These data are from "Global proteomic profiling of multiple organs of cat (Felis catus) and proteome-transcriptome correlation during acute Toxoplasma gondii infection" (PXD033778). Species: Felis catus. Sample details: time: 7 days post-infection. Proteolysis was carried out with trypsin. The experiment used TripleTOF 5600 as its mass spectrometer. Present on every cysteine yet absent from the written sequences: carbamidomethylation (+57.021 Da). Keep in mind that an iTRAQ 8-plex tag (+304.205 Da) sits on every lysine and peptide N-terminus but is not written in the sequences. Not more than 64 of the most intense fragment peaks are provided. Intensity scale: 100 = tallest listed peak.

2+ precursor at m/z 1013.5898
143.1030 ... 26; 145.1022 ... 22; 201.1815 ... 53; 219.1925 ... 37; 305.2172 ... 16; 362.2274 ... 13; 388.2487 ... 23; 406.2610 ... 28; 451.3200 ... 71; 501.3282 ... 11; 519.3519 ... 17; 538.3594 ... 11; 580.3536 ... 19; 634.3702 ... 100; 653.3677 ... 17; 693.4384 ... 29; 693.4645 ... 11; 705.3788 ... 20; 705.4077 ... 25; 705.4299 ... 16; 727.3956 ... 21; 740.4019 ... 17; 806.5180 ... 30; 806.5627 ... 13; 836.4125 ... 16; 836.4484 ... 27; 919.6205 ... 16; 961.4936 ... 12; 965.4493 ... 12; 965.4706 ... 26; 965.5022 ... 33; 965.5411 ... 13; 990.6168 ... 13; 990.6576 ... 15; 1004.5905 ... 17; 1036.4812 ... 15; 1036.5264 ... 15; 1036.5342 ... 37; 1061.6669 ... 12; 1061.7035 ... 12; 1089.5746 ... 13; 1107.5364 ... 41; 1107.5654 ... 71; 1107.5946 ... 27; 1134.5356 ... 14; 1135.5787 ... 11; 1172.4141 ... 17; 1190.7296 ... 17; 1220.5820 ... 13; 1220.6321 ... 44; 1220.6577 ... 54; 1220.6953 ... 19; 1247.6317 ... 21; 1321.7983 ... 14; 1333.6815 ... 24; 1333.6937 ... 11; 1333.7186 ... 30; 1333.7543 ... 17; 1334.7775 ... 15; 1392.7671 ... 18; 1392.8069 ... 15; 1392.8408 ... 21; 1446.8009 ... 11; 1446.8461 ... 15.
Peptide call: TLDAMEAALLLEK (0.99)
PTMs: only the fixed ones | Formula: C76[13C]14H156N20[15N]2O27S | Calculated monoisotopic mass: 2025.1641 Da | Mass error: +0.4 ppm | Share of listed intensity explained: 45% | Cleavages seen: 12 of 12 | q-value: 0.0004 | Measured neutral mass: 2025.165 Da | Order not fixed by the main ion series: none
Explained peaks:
451.3200: y1+
580.3536: y2+
693.4384: y3+
806.5180: y4+
919.6205: y5+
990.6576: y6+
1061.7035: y7+
1190.7296: y8+
1392.8069: y10+
406.2610: b1+
519.3519: b2+
634.3702: b3+
705.4077: b4+
836.4484: b5+
965.5022: b6+
1036.5264: b7+
1107.5654: b8+
1220.6577: b9+
1333.7186: b10+
1446.8009: b11+
501.3282: b2-H2O+
1089.5746: b8-H2O+
1004.5905: p-H2O++